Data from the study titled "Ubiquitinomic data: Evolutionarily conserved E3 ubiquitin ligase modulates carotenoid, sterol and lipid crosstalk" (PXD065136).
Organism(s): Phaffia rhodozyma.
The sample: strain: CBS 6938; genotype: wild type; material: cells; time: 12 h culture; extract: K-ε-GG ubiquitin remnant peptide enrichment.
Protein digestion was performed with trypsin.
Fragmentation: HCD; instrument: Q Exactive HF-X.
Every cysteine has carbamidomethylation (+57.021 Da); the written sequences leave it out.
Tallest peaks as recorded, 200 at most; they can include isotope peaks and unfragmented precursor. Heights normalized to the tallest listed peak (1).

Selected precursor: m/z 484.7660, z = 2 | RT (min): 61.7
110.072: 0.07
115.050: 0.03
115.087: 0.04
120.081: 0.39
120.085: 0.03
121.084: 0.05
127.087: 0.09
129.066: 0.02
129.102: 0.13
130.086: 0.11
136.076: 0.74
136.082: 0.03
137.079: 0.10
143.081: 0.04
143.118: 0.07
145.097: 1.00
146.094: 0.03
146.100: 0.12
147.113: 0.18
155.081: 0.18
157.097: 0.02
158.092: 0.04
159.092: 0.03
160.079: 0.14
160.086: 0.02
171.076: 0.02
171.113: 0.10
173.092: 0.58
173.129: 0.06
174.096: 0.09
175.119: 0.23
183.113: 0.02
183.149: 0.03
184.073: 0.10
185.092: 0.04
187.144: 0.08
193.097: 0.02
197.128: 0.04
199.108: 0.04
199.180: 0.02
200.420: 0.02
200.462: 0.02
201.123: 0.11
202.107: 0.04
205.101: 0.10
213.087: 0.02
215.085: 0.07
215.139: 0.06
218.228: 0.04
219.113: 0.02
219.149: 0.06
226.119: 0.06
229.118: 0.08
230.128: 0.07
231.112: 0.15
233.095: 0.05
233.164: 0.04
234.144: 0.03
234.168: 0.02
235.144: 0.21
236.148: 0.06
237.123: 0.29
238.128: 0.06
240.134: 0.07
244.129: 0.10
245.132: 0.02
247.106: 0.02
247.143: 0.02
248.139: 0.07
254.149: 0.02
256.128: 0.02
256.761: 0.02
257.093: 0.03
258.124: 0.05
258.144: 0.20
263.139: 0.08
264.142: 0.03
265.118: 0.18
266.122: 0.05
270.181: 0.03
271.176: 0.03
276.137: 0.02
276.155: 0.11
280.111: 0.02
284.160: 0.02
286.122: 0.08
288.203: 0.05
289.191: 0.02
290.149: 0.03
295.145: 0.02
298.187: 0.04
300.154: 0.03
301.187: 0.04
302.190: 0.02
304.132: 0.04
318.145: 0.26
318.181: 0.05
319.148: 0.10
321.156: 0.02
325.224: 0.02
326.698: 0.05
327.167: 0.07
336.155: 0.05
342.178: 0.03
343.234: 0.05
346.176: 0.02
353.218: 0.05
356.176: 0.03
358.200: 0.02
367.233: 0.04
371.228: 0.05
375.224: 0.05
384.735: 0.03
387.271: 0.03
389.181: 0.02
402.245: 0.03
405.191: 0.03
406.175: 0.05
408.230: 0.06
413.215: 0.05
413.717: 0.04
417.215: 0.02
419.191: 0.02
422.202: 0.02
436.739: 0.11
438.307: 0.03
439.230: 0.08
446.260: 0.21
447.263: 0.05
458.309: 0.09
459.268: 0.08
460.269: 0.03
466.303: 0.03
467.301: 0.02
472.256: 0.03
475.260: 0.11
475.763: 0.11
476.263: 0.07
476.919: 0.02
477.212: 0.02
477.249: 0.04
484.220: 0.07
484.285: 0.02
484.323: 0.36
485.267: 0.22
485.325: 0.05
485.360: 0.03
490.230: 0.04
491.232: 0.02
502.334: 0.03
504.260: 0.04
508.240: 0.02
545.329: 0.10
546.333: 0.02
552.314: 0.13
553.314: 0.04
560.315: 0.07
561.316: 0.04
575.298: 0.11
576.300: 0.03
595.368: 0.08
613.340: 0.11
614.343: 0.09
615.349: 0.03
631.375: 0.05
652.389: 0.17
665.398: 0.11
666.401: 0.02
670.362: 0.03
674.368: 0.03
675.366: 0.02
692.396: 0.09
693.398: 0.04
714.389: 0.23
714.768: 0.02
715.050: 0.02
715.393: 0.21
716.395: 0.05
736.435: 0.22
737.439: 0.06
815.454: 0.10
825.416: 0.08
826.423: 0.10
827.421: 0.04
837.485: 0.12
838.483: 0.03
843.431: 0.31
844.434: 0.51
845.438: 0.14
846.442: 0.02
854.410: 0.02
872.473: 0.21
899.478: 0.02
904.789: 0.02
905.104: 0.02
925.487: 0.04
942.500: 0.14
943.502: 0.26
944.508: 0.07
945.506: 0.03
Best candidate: MTALLTYR (prob. 99%)
Chemical formula: C43H73N11O12S; Precursor error: +1.4 ppm; Intensity explained: 15%; Taxon: Phaffia rhodozyma; Neutral mass: 967.517 Da
Matched peaks: y1 at 175.12 | y3 at 439.23 | y4 at 552.31 | y5 at 665.40 | y6 at 736.44 | y7 at 837.49 | b2 at 233.10 | b3 at 304.13 | b4 at 417.22 | y1-NH3 at 158.09 | y2-NH3 at 321.16 | y3-NH3 at 422.20 | b2-H2O at 215.09 | b3-H2O at 286.12 | b6-H2O at 613.34 | a2 at 205.10 | a3 at 276.14 | Y immonium at 136.08 | Y immonium iso1 at 137.08 | y4 iso1 at 553.31 | y5 iso1 at 666.40 | y6 iso1 at 737.44 | y7 iso1 at 838.48